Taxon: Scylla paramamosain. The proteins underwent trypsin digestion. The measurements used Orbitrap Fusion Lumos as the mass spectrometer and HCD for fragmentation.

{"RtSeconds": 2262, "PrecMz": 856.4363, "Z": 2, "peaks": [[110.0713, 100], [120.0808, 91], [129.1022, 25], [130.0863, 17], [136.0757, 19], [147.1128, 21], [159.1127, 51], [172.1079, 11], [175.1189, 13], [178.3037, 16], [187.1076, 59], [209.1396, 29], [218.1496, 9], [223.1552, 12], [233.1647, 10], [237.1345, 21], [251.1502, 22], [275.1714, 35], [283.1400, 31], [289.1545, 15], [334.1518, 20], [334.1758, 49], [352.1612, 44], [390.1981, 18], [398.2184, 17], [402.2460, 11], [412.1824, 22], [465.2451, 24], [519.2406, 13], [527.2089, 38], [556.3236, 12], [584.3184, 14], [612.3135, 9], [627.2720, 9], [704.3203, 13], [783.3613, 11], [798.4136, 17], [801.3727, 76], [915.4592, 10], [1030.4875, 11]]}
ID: SVFIHVDIPGQEDGAK (near certain)
Modified residues: none; Molecular formula: C76H118N20O25; Mass error: +0.2 ppm; Intensity explained: 85%; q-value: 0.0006; Protein match: N-myc downstream regulated (O3P69_004730, A0AAW0UAY8); Location: 60-75; Protein's organism: Scylla paramamosain; Neutral mass: 1710.858 Da
Interpreted peaks: y(1) (147.1128), y(2) (218.1496), y(3) (275.1714), y(4) (390.1981), y(5) (519.2406), y(7) (704.3203), y(8) (801.3727), b(2) (187.1076), b(3) (334.1758), b(5) (584.3184), b(7) (798.4136), y(1)-H2O (129.1022), y(1)-NH3 (130.0863), y(8)-H2O (783.3613), a(2) (159.1127), a(5) (556.3236), internal-HV-CO (209.1396), internal-IH-CO (223.1552), internal-HV (237.1345), internal-IH (251.1502), internal-PGQ (283.1400), internal-HVD (352.1612), internal-FIH (398.2184), internal-PGQE (412.1824), internal-IHVD (465.2451), internal-PGQED (527.2089), H immonium (110.0713), F immonium (120.0808)